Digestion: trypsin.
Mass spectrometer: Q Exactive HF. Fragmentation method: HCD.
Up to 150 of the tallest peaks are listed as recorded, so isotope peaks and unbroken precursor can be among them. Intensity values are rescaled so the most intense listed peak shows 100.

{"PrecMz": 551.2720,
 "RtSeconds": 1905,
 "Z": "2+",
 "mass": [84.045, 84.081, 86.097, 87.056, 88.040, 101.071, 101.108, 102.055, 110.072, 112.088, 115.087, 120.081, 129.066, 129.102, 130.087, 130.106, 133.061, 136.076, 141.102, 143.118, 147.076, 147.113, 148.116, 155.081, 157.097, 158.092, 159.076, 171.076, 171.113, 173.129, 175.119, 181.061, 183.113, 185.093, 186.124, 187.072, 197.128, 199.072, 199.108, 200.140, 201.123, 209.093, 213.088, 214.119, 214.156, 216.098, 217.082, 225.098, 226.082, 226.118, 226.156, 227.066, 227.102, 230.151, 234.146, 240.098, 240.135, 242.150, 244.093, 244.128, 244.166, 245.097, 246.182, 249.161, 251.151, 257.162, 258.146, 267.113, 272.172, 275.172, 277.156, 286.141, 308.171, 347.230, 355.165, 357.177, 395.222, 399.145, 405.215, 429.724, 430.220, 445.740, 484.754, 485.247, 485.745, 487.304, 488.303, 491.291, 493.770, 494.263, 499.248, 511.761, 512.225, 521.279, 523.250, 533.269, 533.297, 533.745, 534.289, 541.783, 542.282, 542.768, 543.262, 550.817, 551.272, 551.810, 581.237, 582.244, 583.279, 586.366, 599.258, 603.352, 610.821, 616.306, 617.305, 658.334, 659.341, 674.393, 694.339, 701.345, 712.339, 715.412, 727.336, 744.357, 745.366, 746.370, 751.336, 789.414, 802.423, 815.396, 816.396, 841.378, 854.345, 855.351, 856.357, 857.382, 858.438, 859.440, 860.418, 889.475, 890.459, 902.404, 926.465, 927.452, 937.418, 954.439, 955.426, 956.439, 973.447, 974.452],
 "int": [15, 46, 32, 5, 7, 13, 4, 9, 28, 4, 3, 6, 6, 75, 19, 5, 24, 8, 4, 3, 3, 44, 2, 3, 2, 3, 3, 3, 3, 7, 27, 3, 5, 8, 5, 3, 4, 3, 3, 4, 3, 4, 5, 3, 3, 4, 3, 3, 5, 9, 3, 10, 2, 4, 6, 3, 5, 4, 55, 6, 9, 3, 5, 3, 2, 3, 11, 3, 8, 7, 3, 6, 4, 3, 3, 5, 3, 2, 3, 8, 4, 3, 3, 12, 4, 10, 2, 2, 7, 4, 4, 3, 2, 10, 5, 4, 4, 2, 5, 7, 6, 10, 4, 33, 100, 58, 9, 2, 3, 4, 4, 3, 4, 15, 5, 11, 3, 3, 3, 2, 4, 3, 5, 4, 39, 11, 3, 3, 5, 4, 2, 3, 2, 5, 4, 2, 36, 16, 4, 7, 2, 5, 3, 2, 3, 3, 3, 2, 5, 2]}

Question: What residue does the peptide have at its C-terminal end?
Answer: That is lysine (K).

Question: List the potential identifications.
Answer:
  DQISHC[Propionamide]TVK | 90%

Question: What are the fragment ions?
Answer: 84.045 [imm. Q-NH3]; 84.081 [imm. K-NH3]; 86.097 [imm. L/I]; 88.040 [a1]; 101.071 [imm. Q]; 101.108 [imm. K]; 110.072 [imm. H]; 129.102 [y1-H2O]; 130.087 [y1-NH3]; 130.106 [y1-H2O isotope]; 147.113 [y1]; 148.116 [y1 isotope]; 216.098 [a2]; 226.082 [b2-H2O]; 227.066 [b2-NH3]; 244.093 [b2]; 245.097 [b2 isotope]; 246.182 [y2]; 347.230 [y3]; 357.177 [b3]; 399.145 [SHC[Propionamide] internal]; 429.724 [y7 2+]; 484.754 [y8-H2O 2+]; 485.247 [y8-NH3 2+]; 485.745 [y8-NH3 2+ isotope]; 512.225 [ISHC[Propionamide] internal]; 521.279 [y4]; 542.768 [precursor-NH3 2+]; 551.272 [precursor 2+]; 658.334 [y5]; 659.341 [y5 isotope]; 745.366 [y6]; 746.370 [y6 isotope]; 858.438 [y7]; 859.440 [y7 isotope]; 937.418 [b8-H2O]; 955.426 [b8]

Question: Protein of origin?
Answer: E3 ubiquitin-protein ligase TRIM9 (TRIM9, Q9C026), residues 351 to 359.

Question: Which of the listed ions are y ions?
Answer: y1, y2, y3, y4, y5, y6 and y7.